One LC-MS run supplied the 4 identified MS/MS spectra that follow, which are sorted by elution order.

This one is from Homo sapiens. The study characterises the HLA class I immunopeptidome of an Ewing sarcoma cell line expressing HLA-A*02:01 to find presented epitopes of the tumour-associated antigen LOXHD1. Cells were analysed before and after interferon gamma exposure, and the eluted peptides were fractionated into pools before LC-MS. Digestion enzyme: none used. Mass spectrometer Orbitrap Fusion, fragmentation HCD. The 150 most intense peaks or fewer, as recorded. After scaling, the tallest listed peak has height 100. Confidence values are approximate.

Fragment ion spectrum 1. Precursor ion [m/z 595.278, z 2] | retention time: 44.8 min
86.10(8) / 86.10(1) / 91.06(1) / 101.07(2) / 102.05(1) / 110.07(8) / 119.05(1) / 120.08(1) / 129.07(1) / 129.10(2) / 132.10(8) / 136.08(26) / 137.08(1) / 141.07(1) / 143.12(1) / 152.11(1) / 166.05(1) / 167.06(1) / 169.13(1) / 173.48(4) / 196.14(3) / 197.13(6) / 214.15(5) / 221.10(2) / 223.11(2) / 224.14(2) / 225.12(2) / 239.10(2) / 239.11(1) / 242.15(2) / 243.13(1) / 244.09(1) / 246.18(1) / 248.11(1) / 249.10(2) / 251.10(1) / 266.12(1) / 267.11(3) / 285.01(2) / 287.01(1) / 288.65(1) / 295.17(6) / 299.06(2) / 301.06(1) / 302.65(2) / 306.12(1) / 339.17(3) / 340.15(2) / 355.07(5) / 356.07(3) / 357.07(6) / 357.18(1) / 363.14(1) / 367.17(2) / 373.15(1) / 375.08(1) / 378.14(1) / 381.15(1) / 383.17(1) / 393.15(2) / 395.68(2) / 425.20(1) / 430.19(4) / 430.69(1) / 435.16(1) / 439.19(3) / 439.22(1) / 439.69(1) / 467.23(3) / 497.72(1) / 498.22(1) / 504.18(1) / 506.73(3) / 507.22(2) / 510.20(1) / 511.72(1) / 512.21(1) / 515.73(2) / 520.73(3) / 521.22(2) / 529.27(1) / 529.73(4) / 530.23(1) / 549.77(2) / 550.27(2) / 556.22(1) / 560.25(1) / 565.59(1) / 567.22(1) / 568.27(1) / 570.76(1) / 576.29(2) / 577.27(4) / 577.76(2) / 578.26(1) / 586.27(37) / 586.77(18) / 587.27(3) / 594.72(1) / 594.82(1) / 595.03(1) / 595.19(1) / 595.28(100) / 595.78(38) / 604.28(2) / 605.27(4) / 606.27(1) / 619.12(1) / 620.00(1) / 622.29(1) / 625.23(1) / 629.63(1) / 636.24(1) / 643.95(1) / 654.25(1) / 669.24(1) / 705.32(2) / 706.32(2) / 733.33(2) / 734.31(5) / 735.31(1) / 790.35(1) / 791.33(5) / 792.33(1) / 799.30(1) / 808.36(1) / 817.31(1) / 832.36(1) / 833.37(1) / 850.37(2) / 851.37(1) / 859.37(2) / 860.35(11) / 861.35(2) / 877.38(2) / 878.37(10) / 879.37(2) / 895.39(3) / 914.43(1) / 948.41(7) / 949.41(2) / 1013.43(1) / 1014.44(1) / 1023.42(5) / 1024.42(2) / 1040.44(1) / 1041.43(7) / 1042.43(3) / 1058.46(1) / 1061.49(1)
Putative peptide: QLDQHEGSYL
Chance of being right: 99%
Chemical formula: C51H76N14O19
Monoisotopic mass: 1188.5411 Da
Bonds covered: 8 of 9
Ions assigned: 595.28 [prec++], 595.78 [prec++ M+1], 586.27 [prec-H2O++], 136.08 [immonium Y], 586.77 [prec-H2O++ M+1], 878.37 [b8-NH3], 86.10 [immonium L/I], 132.10 [y1], 110.07 [immonium H], 1041.43 [b9-NH3], 948.41 [y8], 295.17 [y2], 214.15 [a2], 734.31 [b6-NH3], 791.33 [b7-NH3], 529.73 [b9++], 605.27 [b5-NH3], 439.19 [b8-H2O++], 467.23 [b4-H2O], 339.17 [b3-H2O], 895.39 [b8], 1042.43 [b9-NH3 M+1], 520.73 [b9-H2O++], 267.11 [int HE], 249.10 [int HE-H2O], 242.15 [b2], 223.11 [int SY-CO], 877.38 [b8-H2O], 705.32 [y6], 879.37 [b8-NH3 M+1], 101.07 [a1], 367.17 [b6-H2O++], 604.28 [b5-H2O], 395.68 [b7-H2O++], 302.65 [b5-H2O++], 225.12 [b2-NH3], 521.22 [b9-NH3++], 224.14 [b2-H2O], 733.33 [b6-H2O], 949.41 [y8 M+1], 340.15 [b3-NH3], 251.10 [int SY], 381.15 [int DQH], 510.20 [int DQHE], 833.37 [y7], 357.18 [b3], 735.31 [b6-NH3 M+1], 137.08 [immonium Y M+1], 1040.44 [b9-H2O], 1061.49 [y9], 102.05 [immonium E], 530.23 [b9++ M+1], 792.33 [b7-NH3 M+1], 439.69 [b8-H2O++ M+1], 568.27 [y5], 808.36 [b7], 244.09 [int DQ], 622.29 [b5], 239.11 [int HE-CO], 790.35 [b7-H2O], 266.12 [int QH], 606.27 [b5-NH3 M+1]

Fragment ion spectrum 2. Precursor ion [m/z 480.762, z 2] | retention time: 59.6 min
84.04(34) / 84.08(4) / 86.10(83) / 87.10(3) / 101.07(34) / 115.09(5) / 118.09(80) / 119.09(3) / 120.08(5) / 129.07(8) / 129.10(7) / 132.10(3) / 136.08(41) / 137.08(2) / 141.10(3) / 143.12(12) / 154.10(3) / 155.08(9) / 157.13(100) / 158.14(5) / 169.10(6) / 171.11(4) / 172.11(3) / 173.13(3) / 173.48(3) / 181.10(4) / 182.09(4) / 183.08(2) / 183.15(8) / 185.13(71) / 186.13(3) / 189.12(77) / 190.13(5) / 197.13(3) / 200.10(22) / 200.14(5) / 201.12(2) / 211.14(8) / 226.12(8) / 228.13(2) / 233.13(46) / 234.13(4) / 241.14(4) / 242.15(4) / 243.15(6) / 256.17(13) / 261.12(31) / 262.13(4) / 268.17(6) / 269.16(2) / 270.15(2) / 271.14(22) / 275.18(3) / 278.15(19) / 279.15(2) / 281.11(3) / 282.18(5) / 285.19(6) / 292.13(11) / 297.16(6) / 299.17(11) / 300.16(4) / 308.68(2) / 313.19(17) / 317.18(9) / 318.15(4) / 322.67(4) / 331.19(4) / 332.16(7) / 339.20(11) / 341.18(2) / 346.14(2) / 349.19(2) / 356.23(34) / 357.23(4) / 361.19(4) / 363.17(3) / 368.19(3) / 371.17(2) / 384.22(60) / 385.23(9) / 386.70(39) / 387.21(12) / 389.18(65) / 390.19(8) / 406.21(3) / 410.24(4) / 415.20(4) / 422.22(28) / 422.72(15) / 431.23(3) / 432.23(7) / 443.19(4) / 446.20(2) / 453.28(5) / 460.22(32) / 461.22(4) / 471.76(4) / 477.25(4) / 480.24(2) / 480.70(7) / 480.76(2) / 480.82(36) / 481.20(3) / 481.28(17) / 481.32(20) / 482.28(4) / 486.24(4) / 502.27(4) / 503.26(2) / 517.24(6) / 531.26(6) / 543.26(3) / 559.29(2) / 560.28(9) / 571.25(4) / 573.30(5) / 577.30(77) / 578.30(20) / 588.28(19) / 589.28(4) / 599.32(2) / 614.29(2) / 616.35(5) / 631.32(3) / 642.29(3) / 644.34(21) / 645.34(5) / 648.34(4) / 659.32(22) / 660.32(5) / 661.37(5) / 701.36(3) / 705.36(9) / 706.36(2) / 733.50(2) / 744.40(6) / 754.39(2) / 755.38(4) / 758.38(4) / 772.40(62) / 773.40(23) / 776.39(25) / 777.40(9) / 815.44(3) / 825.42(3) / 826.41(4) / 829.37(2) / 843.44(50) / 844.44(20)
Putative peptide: ALAGAPYQAV
Chance of being right: 99%
Chemical formula: C44H69N11O13
Monoisotopic mass: 959.5076 Da
Bonds covered: 7 of 9
Ions assigned: 157.13 [a2], 86.10 [immonium L/I], 118.09 [y1], 577.30 [y5], 189.12 [y2], 185.13 [b2], 389.18 [int PYQ], 772.40 [b8], 384.22 [b5], 843.44 [b9], 233.13 [int PY-CO], 136.08 [immonium Y], 356.23 [a5], 101.07 [immonium Q], 84.04 [immonium Q-NH3], 460.22 [int APYQ], 261.12 [int PY], 776.39 [y8], 773.40 [b8 M+1], 200.10 [int QA], 644.34 [b7], 844.44 [b9 M+1], 578.30 [y5 M+1], 313.19 [b4], 256.17 [b3], 299.17 [y3-H2O], 292.13 [int YQ], 317.18 [y3], 560.28 [y5-NH3], 385.23 [b5 M+1], 705.36 [y7], 777.40 [y8 M+1], 390.19 [int PYQ M+1], 129.07 [int AG], 226.12 [int GAP], 332.16 [int APY], 285.19 [a4], 169.10 [int AP], 744.40 [a8], 297.16 [int AGAP], 645.34 [b7 M+1], 158.14 [a2 M+1], 616.35 [a7], 190.13 [y2 M+1], 461.22 [int APYQ M+1], 648.34 [y6], 755.38 [b8-NH3], 242.15 [int LAG], 471.76 [prec-H2O++], 300.16 [y3-NH3], 826.41 [b9-NH3], 262.13 [int PY M+1], 234.13 [int PY-CO M+1], 171.11 [y2-H2O], 357.23 [a5 M+1], 141.10 [int AP-CO], 815.44 [a9], 186.13 [b2 M+1], 87.10 [immonium L/I M+1], 363.17 [int YQA], 172.11 [int QA-CO], 119.09 [y1 M+1], 825.42 [b9-H2O], 754.39 [b8-H2O], 137.08 [immonium Y M+1], 706.36 [y7 M+1], 480.76 [prec++]

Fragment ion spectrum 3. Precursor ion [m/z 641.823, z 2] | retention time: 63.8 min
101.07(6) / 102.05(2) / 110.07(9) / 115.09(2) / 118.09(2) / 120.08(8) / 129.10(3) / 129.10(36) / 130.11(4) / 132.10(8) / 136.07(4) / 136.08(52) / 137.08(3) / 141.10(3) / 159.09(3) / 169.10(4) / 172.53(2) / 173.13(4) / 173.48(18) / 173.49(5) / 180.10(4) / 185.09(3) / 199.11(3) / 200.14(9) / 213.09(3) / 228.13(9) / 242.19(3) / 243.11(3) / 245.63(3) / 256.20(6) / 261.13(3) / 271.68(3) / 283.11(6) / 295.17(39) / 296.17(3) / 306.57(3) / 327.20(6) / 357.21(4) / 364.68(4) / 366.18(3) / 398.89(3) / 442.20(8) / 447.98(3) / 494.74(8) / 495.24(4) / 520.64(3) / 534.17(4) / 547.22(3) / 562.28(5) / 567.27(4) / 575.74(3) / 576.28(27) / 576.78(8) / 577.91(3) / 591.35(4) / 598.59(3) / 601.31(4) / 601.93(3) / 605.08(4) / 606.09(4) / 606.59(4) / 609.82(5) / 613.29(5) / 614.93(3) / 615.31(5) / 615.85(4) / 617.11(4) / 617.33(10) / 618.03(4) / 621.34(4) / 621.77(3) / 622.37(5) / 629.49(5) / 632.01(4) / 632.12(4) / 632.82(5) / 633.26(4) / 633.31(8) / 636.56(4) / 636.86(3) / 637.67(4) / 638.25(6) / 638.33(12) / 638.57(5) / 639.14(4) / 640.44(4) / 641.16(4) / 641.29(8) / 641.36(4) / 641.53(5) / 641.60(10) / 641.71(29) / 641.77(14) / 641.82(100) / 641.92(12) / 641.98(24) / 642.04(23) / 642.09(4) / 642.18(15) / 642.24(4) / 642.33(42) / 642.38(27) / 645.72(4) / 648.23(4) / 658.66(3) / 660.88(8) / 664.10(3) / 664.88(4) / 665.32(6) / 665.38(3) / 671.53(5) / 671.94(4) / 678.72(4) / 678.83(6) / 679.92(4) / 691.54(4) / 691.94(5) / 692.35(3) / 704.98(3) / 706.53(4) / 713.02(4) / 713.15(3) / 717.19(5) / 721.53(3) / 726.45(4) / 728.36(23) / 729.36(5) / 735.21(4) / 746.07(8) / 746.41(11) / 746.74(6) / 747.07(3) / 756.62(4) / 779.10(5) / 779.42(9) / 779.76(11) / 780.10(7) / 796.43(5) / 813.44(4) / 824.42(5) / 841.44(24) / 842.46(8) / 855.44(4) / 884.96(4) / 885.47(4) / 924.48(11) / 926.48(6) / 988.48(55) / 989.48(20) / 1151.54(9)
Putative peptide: KIDENQLM(+15.99)YL
Chance of being right: 99%
Chemical formula: C56H91N13O19S
Monoisotopic mass: 1281.6275 Da
Bonds covered: 6 of 9
Ions assigned: 641.82 [prec++], 988.48 [b8], 136.08 [immonium Y], 295.17 [y2], 576.28 [b9++], 841.44 [b7], 728.36 [b6], 989.48 [b8 M+1], 924.48 [b8-CH4SO], 1151.54 [b9], 132.10 [y1], 442.20 [y3], 576.78 [b9++ M+1], 494.74 [b8++], 633.31 [prec-NH3++], 101.07 [immonium Q], 609.82 [prec-CH4SO++], 729.36 [b6 M+1], 632.82 [prec-H2O++], 824.42 [b7-NH3], 813.44 [a7], 495.24 [b8++ M+1], 357.21 [b3], 364.68 [b6++], 567.27 [b9-H2O++], 296.17 [y2 M+1], 242.19 [b2], 137.08 [immonium Y M+1], 102.05 [immonium E]

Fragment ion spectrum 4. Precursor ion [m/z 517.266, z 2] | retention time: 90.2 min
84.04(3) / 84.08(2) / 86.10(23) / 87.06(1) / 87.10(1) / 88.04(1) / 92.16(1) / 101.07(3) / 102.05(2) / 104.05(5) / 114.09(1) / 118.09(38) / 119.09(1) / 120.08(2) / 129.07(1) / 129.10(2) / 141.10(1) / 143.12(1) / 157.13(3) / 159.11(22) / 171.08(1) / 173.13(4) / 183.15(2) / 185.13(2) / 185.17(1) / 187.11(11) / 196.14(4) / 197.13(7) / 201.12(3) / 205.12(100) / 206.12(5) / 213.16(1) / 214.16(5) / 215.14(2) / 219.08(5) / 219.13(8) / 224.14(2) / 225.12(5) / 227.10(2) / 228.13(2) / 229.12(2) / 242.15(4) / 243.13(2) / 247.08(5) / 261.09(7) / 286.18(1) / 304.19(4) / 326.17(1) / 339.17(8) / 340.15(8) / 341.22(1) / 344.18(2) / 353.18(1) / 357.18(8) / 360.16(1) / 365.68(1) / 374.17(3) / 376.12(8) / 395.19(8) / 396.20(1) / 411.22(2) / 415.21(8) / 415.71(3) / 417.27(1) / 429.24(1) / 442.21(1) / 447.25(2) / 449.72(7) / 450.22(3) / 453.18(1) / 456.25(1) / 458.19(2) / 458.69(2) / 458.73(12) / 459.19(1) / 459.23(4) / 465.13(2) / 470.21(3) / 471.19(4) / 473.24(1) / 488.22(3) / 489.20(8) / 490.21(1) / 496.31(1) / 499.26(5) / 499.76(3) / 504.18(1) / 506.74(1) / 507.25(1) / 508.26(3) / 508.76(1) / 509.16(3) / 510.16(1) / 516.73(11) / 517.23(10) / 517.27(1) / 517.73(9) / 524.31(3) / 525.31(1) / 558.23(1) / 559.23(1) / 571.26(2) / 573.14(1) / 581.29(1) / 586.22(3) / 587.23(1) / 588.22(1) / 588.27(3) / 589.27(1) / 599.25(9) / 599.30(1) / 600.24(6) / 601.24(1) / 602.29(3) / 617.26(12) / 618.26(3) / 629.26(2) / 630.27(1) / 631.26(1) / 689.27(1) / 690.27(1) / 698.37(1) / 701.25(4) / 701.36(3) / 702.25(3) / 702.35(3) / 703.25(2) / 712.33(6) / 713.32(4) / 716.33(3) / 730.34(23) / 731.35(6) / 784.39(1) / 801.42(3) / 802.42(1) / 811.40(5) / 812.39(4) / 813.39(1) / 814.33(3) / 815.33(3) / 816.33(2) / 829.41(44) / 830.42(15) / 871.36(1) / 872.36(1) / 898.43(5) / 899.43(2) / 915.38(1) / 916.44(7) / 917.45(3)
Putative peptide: QLDMELVSV
Chance of being right: 99%
Chemical formula: C44H76N10O16S
Monoisotopic mass: 1032.5161 Da
Bonds covered: 7 of 8
Ions assigned: 205.12 [y2], 829.41 [b7], 118.09 [y1], 730.34 [b6], 86.10 [immonium L/I], 830.42 [b7 M+1], 617.26 [b5], 187.11 [y2-H2O], 599.25 [b5-H2O], 489.20 [int LDME], 376.12 [int DME], 357.18 [b3], 339.17 [b3-H2O], 340.15 [b3-NH3], 916.44 [b8], 261.09 [int ME], 712.33 [b6-H2O], 731.35 [b6 M+1], 600.24 [b5-NH3], 247.08 [int DM], 206.12 [y2 M+1], 898.43 [b8-H2O], 225.12 [b2-NH3], 811.40 [b7-H2O], 219.08 [int DM-CO], 214.16 [a2], 104.05 [immonium M], 304.19 [y3], 242.15 [b2], 713.32 [b6-NH3], 471.19 [b4-NH3], 812.39 [b7-NH3], 801.42 [a7], 84.04 [immonium E-H2O], 101.07 [a1], 374.17 [int MEL], 470.21 [b4-H2O], 201.12 [int LD-CO], 618.26 [b5 M+1], 702.35 [a6], 508.26 [prec-H2O++], 917.45 [b8 M+1], 488.22 [b4], 229.12 [int LD], 899.43 [b8-H2O M+1], 224.14 [b2-H2O], 102.05 [immonium E], 243.13 [int EL], 215.14 [int EL-CO], 360.16 [int LDM], 508.76 [prec-H2O++ M+1], 88.04 [immonium D], 185.17 [int LV-CO], 119.09 [y1 M+1], 213.16 [int LV], 589.27 [a5], 517.27 [prec++], 490.21 [int LDME M+1], 813.39 [b7-NH3 M+1], 601.24 [b5-NH3 M+1], 429.24 [int ELVS], 802.42 [a7 M+1], 286.18 [y3-H2O], 417.27 [y4], 87.10 [immonium L/I M+1], 473.24 [int MELV]